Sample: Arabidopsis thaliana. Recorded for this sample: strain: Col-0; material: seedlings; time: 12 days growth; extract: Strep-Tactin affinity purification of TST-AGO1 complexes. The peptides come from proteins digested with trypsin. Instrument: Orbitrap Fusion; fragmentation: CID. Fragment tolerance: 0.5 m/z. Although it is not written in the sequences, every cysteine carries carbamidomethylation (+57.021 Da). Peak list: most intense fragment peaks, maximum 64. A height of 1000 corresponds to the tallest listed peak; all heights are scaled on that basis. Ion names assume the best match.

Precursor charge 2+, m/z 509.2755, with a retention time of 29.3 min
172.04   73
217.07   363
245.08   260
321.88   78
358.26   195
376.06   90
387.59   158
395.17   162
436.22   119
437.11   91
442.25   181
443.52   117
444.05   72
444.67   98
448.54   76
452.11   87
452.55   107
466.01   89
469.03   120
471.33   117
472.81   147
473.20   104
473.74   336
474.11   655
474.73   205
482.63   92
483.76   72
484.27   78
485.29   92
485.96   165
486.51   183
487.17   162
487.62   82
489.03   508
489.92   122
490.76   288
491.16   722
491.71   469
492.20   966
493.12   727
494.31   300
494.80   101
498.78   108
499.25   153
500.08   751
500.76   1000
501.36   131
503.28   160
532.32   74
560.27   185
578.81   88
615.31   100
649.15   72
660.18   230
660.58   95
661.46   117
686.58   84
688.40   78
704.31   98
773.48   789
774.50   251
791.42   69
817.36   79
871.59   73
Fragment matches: 532.32: y4, 660.18: y5 +Q, 773.48: y6 +L, 444.05: y7(2+) +L, 245.08: b2 +ML, 358.26: b3 +L, 615.31: b5 +QE, 871.59: b7 +QQ, 321.88: y5-18(2+), 217.07: a2, 500.08: p-18(2+), 774.50: y6 iso1
Top candidate: MLLQEQQK
Est. probability: 0.99
PTMs: none
Molecular formula: C43H76N12O14S
Monoisotopic mass: 1016.5325 Da
Matched intensity: 23%
Backbone bonds with an ion: 6 of 7
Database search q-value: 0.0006
Observed mass: 1016.536 Da
Order not fixed by the main ion series: none